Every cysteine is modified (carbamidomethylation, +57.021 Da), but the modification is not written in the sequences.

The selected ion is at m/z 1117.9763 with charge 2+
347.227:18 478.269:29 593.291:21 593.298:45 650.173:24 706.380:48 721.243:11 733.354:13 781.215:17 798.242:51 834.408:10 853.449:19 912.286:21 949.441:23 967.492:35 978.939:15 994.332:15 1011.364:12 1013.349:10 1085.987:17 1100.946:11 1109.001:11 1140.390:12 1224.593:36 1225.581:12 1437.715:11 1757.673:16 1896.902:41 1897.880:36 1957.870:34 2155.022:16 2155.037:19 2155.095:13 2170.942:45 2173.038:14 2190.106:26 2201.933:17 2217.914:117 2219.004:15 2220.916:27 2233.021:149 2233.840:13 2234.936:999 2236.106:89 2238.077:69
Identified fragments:
347.227  y3
478.269  y4
593.298  y5
650.173  b5-NH3
706.380  y6
781.215  b6-NH3
798.242  b6
853.449  y7
912.286  b7
967.492  y8
978.939  y16^2
994.332  b8-NH3
1011.364  b8
1140.390  b9
1224.593  y10
1437.715  y12
1757.673  b14
2234.936  p
Assignment: MM(ox)CNNMNVEQNFLDMISK
Posterior probability: 50%
Other candidates: M(ox)MCNNMNVEQNFLDMISK [45%]
Too few site-determining ions to place the modification firmly.
Precursor neutral mass: 2233.938 Da

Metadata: Sample organism: Chryseobacterium nematophagum. Sample details: material: culture supernatant (secreted proteins); time: overnight culture; extract: TCA precipitation. The protease here was trypsin. Spectrometer: timsTOF HT.